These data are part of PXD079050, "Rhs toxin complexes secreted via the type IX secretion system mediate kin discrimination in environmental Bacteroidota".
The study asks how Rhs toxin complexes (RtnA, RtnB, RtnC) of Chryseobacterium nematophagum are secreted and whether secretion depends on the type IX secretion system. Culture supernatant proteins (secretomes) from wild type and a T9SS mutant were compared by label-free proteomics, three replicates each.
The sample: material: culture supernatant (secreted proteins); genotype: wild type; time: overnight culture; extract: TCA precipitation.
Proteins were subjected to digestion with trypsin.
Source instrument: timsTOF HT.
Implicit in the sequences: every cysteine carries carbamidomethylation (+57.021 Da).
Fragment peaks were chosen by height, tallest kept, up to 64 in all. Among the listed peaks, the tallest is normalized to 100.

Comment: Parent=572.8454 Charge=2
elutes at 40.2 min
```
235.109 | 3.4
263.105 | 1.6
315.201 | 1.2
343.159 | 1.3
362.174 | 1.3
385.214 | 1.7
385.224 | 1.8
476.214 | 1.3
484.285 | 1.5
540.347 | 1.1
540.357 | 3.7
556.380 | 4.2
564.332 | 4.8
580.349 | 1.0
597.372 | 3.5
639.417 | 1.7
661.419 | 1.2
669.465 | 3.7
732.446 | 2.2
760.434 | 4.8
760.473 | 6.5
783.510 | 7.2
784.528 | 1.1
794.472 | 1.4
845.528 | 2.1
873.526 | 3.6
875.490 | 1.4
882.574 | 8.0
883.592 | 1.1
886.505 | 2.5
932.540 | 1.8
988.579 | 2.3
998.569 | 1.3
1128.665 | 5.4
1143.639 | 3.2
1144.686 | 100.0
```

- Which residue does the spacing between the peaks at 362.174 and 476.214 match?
  That is a gap of 114.040, so it matches asparagine (N) (residue mass 114.043).

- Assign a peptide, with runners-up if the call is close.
  #1 DFVNILKAPK (99%)

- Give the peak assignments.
  a_2 at 235.109 | b_2 at 263.105 | y_3 at 315.201 | b_3 at 362.174 | b_4 at 476.214 | y_5 at 556.380 | parent-NH3++ at 564.332 | y_6 at 669.465 | y_7 at 783.510 | y_8 at 882.574 | b_9 at 998.569

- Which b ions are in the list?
  b2, b3, b4 and b9.

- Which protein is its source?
  T9SS C-terminal target domain-containing protein (D1632_02840, A0A3M7LHX8), residues 645 to 654; number of other genes with the same peptide: 1.